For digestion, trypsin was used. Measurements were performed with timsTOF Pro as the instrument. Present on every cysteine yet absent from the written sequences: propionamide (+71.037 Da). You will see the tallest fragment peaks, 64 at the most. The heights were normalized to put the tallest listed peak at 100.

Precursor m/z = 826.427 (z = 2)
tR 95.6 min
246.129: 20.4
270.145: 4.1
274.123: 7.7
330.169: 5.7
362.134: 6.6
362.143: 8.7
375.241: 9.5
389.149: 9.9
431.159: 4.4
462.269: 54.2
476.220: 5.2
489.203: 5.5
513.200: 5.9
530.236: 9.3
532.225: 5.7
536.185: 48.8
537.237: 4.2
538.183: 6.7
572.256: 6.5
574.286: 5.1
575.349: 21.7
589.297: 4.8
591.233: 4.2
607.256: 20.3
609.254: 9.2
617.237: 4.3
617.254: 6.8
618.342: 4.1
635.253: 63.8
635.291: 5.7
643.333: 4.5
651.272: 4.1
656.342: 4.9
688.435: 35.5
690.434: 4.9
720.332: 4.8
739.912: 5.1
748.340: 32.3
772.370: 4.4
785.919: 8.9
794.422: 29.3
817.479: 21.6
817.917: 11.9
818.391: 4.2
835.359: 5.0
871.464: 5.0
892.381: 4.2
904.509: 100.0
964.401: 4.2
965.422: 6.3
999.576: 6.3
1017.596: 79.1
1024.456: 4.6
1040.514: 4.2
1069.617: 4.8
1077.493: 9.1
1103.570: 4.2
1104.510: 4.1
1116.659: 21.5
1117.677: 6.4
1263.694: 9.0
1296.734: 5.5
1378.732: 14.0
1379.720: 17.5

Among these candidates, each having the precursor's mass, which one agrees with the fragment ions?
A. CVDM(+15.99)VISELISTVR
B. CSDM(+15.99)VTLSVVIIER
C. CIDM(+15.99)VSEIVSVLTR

(A)
b and y ions matched to peaks: 18 for A, 0 for B and 2 for C.

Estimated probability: 0.99
Peaks accounted for: 246.13: a(2), 274.12: b(2), 330.17: int ISE, 375.24: y(3), 389.15: b(3), 462.27: y(4), 536.19: b(4), 575.35: y(5), 607.26: a(5), 617.24: b(5)-H2O, 635.25: b(5), 688.44: y(6), 748.34: b(6), 794.42: precursor-CH4SO^2, 817.48: y(7), 817.92: precursor-NH3^2, 835.36: b(7), 904.51: y(8), 964.40: b(8), 999.58: y(9)-H2O, 1017.60: y(9), 1077.49: b(9), 1116.66: y(10), 1263.69: y(11), 1378.73: y(12)